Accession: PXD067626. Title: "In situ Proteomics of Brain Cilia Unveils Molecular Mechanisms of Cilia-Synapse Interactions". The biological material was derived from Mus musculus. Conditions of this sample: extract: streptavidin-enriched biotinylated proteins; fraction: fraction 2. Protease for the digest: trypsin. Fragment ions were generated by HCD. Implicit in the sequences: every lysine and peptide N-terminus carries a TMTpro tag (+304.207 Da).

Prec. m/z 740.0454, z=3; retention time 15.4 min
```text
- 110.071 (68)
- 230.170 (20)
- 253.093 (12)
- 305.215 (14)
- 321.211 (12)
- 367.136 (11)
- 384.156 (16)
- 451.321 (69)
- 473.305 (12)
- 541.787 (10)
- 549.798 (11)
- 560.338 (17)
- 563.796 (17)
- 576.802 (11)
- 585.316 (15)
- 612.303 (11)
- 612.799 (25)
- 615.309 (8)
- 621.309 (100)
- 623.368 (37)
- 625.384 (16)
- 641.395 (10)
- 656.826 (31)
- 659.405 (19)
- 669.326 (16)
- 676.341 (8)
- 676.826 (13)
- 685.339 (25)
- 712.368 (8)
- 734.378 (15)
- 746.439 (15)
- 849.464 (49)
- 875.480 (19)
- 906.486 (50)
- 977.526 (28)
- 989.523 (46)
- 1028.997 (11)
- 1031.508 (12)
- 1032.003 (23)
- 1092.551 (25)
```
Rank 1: PASVSENHDAGPEGDK
Probability: 0.99
Formula: C81[13C]14H150N22[15N]4O34 | Precursor mass error: -0.7 ppm | Explained intensity: 80% | Bond coverage: 12 of 15 | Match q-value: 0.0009 | Protein match: Band 4.1-like protein 1 (Epb41l1, Q9Z2H5) | Location: 439-454 | Species: Mus musculus
Marked peaks:
```text
- 110.071 (68) imm H
- 230.170 (20) unknown
- 253.093 (12) internal-HD
- 305.215 (14) intact tag
- 321.211 (12) unknown
- 367.136 (11) internal-NHD
- 384.156 (16) unknown
- 451.321 (69) y1
- 473.305 (12) b2
- 541.787 (10) unknown
- 549.798 (11) unknown
- 560.338 (17) b3
- 563.796 (17) b8++
- 576.802 (11) unknown
- 585.316 (15) unknown
- 612.303 (11) b9-H2O++
- 612.799 (25) b9-NH3++
- 615.309 (8) y9++
- 621.309 (100) b9++
- 623.368 (37) y3
- 625.384 (16) unknown
- 641.395 (10) b4-H2O
- 656.826 (31) b10++
- 659.405 (19) b4
- 669.326 (16) unknown
- 676.341 (8) unknown
- 676.826 (13) b11-NH3++
- 685.339 (25) b11++
- 712.368 (8) unknown
- 734.378 (15) parent-NH3+++
- 746.439 (15) b5
- 849.464 (49) y5
- 875.480 (19) b6
- 906.486 (50) y6
- 977.526 (28) y7
- 989.523 (46) b7
- 1028.997 (11) unknown
- 1031.508 (12) unknown
- 1032.003 (23) unknown
- 1092.551 (25) y8
```